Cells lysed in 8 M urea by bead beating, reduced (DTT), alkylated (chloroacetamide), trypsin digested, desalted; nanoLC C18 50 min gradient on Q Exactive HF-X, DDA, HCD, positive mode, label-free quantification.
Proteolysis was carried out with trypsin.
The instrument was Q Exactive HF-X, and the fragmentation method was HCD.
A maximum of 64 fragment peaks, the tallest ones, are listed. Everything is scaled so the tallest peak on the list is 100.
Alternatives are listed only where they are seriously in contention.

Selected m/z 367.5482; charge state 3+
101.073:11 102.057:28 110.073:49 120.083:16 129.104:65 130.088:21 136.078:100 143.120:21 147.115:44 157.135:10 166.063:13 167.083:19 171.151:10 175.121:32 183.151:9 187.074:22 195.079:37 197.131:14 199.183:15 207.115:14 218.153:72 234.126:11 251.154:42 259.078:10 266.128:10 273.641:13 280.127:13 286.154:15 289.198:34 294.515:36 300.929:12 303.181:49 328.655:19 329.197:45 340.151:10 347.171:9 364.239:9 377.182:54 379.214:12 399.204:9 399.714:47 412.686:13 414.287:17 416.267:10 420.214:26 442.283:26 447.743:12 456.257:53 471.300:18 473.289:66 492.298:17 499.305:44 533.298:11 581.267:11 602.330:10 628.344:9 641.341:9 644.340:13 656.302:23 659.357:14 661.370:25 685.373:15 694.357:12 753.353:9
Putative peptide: RATLGEGIQR [0.99]
Theoretical neutral mass: 1099.6098 Da; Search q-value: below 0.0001; Precursor neutral mass: 1099.623 Da
Annotated peaks: imm Q 101.073, imm E 102.057, y1 175.121, y2-NH3 286.154, y2 303.181, b3 329.197, a4 414.287, y3 416.267, b4 442.283, y4 473.289, b5 499.305, y5 602.330, b6 628.344, y6-H2O 641.341, y6 659.357, b7 685.373